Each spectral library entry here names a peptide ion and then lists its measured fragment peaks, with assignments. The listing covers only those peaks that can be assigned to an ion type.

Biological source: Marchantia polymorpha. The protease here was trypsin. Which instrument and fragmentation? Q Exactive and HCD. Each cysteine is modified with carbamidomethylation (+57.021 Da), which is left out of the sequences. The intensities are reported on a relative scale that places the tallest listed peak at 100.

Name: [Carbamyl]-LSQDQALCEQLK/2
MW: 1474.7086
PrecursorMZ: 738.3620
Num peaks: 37
101.072 34 imm. Q
129.103 100 a1
130.087 18 y1-NH3
147.113 48 y1
157.098 69 b1
198.088 9 internal SQ-H2O
216.099 65 internal SQ
226.120 7 b2-H2O
244.094 25 internal QD
244.129 12 b2
260.197 27 y2
274.124 6 internal LC
290.082 7 internal CE
313.116 6 internal SQD-H2O
315.132 11 internal DQA
331.126 43 internal SQD
370.247 8 y3-H2O
371.229 12 y3-NH3
388.256 23 y3
418.140 21 internal CEQ
459.185 15 internal SQDQ
487.215 6 b4
499.290 10 y4-H2O
517.300 31 y4
531.225 16 internal LCEQ
607.798 18 y10-H2O(2+)
669.284 7 b6-NH3
677.331 94 y5
686.313 24 b6
790.416 75 y6
861.453 77 y7
972.488 20 y8-NH3
989.509 22 y8
1087.515 7 y9-NH3
1104.541 63 y9
1215.576 8 y10-NH3
1319.626 15 y11
Chance of being right: 0.85

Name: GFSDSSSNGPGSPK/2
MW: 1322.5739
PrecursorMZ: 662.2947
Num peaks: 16
120.081 51 imm. F
129.103 17 y1-H2O
147.113 7 y1
177.103 100 a2
205.098 48 b2
244.166 58 y2
290.099 8 internal SDS
331.199 7 y3
485.272 10 y5
542.302 25 y6
656.344 8 y7
743.373 20 y8
830.398 26 y9
917.432 17 y10
1032.472 19 y11
1119.492 22 y12
Chance of being right: 0.99